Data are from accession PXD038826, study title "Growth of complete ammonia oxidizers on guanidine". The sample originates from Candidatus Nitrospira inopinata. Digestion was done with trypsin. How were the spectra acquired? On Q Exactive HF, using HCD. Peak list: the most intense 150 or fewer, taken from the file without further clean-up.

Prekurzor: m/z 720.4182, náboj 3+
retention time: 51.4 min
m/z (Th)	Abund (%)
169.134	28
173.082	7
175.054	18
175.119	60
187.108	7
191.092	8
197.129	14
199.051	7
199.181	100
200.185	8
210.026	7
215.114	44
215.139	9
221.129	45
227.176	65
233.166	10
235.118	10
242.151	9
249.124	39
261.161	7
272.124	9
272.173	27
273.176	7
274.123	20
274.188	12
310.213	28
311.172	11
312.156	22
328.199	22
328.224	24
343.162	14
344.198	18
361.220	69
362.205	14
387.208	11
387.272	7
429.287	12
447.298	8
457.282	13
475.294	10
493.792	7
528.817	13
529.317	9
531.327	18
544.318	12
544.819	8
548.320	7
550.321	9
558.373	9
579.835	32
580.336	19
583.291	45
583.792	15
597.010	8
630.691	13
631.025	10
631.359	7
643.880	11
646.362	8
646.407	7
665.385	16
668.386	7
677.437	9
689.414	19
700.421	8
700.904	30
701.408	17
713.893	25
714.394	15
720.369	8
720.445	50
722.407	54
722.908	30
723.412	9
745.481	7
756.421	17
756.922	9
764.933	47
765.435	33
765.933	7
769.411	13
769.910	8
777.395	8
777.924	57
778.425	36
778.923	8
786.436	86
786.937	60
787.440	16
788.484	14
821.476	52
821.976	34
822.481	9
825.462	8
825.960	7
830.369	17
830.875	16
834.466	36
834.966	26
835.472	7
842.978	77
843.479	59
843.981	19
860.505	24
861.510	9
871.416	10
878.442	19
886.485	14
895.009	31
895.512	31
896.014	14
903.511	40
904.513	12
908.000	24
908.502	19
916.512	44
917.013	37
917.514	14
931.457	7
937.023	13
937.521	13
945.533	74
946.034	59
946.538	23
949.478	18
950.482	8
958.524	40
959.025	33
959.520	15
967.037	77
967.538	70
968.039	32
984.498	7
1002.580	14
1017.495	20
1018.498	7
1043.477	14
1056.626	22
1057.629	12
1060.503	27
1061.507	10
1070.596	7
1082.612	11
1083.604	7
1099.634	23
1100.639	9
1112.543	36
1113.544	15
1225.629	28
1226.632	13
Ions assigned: 175.119 y1 | 187.108 internal SV | 197.129 internal LT-H2O | 199.181 a2 | 200.185 a2 M+1 | 215.139 internal LT | 221.129 internal TF-CO | 227.176 b2 | 233.166 internal FL-CO | 242.151 internal LQ | 249.124 internal TF | 261.161 internal FL | 274.188 y2 | 310.213 b3-H2O | 328.224 b3 | 344.198 y3-NH3 | 361.220 y3 | 447.298 a4 | 457.282 b4-H2O | 475.294 b4 | 493.792 y8++ | 544.318 y9++ | 544.819 y9++ M+1 | 579.835 y10++ | 580.336 y10++ M+1 | 665.385 y11++ | 713.893 y12-NH3++ | 714.394 y12-NH3++ M+1 | 722.407 y12++ | 722.908 y12++ M+1 | 723.412 y12++ M+2 | 777.924 y13-NH3++ | 778.425 y13-NH3++ M+1 | 778.923 y13-NH3++ M+2 | 786.436 y13++ | 786.937 y13++ M+1 | 787.440 y13++ M+2 | 834.466 y14-NH3++ | 834.966 y14-NH3++ M+1 | 835.472 y14-NH3++ M+2 | 842.978 y14++ | 843.479 y14++ M+1 | 843.981 y14++ M+2 | 908.000 y15-NH3++ | 908.502 y15-NH3++ M+1 | 916.512 y15++ | 917.013 y15++ M+1 | 917.514 y15++ M+2 | 958.524 y16-NH3++ | 959.025 y16-NH3++ M+1 | 959.520 y16-NH3++ M+2 | 967.037 y16++ | 967.538 y16++ M+1 | 968.039 y16++ M+2 | 1070.596 y9-NH3
Sequence: LLTFLQNK(carb)ATQLRIDSVR, probability 90%
Mods: carbamylation on K8
Molecular formula: C95H163N29O28
Calculated monoisotopic mass: 2158.2222 Da
Precursor error: +4.9 ppm
Intensity explained: 51%
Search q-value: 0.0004
Organism: Candidatus Nitrospira